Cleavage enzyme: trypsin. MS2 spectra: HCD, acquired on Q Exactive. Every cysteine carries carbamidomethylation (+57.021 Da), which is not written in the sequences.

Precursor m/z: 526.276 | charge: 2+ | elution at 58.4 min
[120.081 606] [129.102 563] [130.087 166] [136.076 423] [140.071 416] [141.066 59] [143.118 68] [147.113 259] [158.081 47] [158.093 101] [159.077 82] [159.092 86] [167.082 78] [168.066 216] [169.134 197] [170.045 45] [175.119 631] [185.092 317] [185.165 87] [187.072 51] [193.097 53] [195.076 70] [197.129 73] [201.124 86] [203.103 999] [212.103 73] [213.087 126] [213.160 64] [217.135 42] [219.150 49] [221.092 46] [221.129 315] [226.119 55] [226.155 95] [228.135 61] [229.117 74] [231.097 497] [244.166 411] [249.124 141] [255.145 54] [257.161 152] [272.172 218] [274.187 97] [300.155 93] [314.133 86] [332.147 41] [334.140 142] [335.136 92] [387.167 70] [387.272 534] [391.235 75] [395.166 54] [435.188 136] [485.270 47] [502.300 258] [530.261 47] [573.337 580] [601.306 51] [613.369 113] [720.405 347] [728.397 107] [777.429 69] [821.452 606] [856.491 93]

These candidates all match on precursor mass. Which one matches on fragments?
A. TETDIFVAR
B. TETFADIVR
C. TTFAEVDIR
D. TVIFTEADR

Answer: B
Matched b and y fragment ions: 5 for A, 9 for B, 3 for C and 2 for D.

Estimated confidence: 99%
Peak annotations:
ion	m/z
a2	203.103
y1	175.119
immonium F	120.081
y7	821.452
y5	573.337
y3	387.272
b2	231.097
y6	720.405
internal TF-CO	221.129
y4	502.300
y2-NH3	257.161
internal FAD	334.140
internal TF	249.124
internal TFAD	435.188
b2-H2O	213.087
y1-NH3	158.093
y2	274.187
internal ADI	300.155
internal IV-CO	185.165
b3-H2O	314.133
internal DI-CO	201.124
internal AD-CO	159.077
internal DI	229.117
internal IV	213.160
internal AD	187.072
y4-NH3	485.270
b3	332.147